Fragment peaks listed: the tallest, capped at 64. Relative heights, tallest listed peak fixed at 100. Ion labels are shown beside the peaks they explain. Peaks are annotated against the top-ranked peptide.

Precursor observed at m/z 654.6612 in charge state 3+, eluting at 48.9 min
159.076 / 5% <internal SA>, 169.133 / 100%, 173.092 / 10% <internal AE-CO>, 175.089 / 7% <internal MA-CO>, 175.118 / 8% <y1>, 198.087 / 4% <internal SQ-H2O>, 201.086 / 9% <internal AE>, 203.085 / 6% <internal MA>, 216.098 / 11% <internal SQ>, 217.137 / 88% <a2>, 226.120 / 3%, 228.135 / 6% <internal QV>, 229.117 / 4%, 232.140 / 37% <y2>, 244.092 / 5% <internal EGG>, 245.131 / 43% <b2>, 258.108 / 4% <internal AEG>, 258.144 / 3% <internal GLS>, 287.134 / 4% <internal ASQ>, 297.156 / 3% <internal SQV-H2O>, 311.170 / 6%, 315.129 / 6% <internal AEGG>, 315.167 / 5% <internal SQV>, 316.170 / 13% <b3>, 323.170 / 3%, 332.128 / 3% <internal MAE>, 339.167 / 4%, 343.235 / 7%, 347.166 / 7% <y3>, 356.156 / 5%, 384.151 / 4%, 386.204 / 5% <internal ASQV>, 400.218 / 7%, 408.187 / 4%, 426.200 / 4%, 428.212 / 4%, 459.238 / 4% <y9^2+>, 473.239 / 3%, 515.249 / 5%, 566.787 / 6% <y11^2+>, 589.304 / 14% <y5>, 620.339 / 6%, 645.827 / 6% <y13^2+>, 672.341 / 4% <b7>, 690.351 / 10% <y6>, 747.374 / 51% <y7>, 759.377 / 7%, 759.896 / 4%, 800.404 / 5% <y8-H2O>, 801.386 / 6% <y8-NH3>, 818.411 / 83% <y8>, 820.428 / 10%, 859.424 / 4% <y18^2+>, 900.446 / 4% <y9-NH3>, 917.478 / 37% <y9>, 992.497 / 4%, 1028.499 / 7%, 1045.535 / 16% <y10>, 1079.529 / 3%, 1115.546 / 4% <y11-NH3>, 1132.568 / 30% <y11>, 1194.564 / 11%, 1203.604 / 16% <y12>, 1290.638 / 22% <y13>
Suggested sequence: LMAEGGLSASQVAGTGK(+57.02)DGR, 0.75; something else, 0.25

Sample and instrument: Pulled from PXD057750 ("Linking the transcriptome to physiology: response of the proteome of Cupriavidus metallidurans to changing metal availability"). Taxon: Cupriavidus metallidurans CH34. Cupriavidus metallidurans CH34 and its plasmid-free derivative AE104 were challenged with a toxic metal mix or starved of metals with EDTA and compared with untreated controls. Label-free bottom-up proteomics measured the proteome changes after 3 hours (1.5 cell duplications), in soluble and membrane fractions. Peptides were generated by digestion with trypsin. These are HCD spectra acquired on Orbitrap Exploris 480.